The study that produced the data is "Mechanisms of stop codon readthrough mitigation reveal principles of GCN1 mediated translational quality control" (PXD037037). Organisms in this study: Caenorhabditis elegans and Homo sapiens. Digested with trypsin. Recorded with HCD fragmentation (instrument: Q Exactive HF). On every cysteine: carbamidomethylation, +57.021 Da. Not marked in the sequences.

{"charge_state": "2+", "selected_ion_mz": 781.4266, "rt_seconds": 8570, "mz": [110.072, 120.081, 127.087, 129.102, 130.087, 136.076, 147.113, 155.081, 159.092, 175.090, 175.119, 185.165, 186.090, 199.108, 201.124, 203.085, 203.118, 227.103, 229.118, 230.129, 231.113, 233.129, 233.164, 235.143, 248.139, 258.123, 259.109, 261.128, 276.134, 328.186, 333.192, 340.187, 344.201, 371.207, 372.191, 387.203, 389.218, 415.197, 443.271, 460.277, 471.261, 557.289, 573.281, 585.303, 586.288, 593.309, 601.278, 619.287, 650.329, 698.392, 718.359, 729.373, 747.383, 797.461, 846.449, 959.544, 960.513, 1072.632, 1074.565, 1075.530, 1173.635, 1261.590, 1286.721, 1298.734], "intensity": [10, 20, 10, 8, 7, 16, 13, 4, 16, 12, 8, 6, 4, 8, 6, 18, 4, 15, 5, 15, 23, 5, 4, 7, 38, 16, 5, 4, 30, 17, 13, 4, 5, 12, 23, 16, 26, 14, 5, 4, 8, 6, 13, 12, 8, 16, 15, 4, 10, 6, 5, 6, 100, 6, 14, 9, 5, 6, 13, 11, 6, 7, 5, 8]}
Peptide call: QFLVDIVPGPYWK (confident)
Modifications: none
Chemical formula: C78H112N16O18
Monoisotopic mass: 1560.8341 Da
Mass error: +2.9 ppm
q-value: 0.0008
Protein's organism: Caenorhabditis elegans
Measured neutral mass: 1560.839 Da
Interpreted peaks: 120.08 -> immonium F, 127.09 -> int PG-CO, 129.10 -> y1-H2O, 130.09 -> y1-NH3, 136.08 -> immonium Y, 147.11 -> y1, 155.08 -> int PG, 159.09 -> immonium W, 201.12 -> int DI-CO, 229.12 -> int DI, 248.14 -> a2, 258.12 -> b2-H2O, 259.11 -> b2-NH3, 276.13 -> b2, 328.19 -> int LVD, 333.19 -> y2, 371.21 -> b3-H2O, 372.19 -> b3-NH3, 389.22 -> b3, 415.20 -> int PGPY, 471.26 -> b4-NH3, 585.30 -> b5-H2O, 586.29 -> b5-NH3, 593.31 -> y4, 601.28 -> int PGPYW, 650.33 -> y5, 698.39 -> b6-H2O, 747.38 -> y6, 797.46 -> b7-H2O, 846.45 -> y7, 959.54 -> y8, 1074.57 -> y9, 1173.64 -> y10, 1286.72 -> y11